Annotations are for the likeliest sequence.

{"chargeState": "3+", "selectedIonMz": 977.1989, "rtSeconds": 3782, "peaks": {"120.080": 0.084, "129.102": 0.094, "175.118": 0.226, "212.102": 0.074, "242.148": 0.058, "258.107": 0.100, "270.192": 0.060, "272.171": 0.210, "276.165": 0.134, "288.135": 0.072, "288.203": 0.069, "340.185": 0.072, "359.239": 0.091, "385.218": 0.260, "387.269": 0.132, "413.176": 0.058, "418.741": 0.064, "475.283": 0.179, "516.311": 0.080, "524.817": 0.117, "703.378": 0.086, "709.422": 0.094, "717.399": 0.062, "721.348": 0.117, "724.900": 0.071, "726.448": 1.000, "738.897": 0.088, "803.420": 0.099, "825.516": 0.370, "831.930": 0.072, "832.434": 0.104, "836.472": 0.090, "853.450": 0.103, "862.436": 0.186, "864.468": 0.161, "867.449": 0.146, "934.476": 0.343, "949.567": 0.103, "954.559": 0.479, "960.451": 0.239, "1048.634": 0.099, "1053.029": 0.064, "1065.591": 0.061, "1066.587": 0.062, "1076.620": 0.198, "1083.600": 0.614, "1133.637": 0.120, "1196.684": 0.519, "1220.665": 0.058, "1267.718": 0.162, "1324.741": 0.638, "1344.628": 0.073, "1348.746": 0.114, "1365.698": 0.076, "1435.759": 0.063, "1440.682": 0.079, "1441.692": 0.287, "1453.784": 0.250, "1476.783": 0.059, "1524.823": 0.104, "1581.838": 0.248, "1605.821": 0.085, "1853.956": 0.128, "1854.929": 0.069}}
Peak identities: 120.080 is imm F | 175.118 is y1 | 242.148 is int(GAL) | 258.107 is int(GAE) | 270.192 is b2 | 288.203 is y2 | 340.185 is int(PLE) | 385.218 is b3 | 387.269 is y3 | 516.311 is y4 | 703.378 is b13++ | 709.422 is y6-NH3 | 717.399 is b6 | 726.448 is y6 | 738.897 is b14++ | 803.420 is b15++ | 825.516 is y7 | 831.930 is b16++ | 832.434 is b16++ 13C | 836.472 is a7 | 864.468 is b7 | 867.449 is b17++ | 954.559 is y8 | 1053.029 is b20++ | 1065.591 is y9-H2O | 1066.587 is y9-H2O 13C | 1076.620 is b9 | 1083.600 is y9 | 1133.637 is b10 | 1196.684 is y10 | 1220.665 is b11 | 1267.718 is y11 | 1324.741 is y12 | 1453.784 is y13 | 1476.783 is b14 | 1524.823 is y14 | 1581.838 is y15 | 1605.821 is b15 | 1853.956 is y18
Peptide: RIDKFGFIVGSQGAEGALEEVPLEVLR
Estimated probability: 0.99
Alternative assignments: none found
PTMs: none
Monoisotopic mass: 2928.5709 Da
Error: +1.4 ppm
Backbone bonds with an ion: 21 of 26
From protein: TBC1 domain family member 10A (TBC1D10A, Q9BXI6)
Species: Homo sapiens
Measured neutral mass: 2928.575 Da
Order taken from the database: R1-I2, K4-G6, I8-V9, P22-L23

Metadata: Source species: Homo sapiens. Cleaved with trypsin. Frag. method: HCD.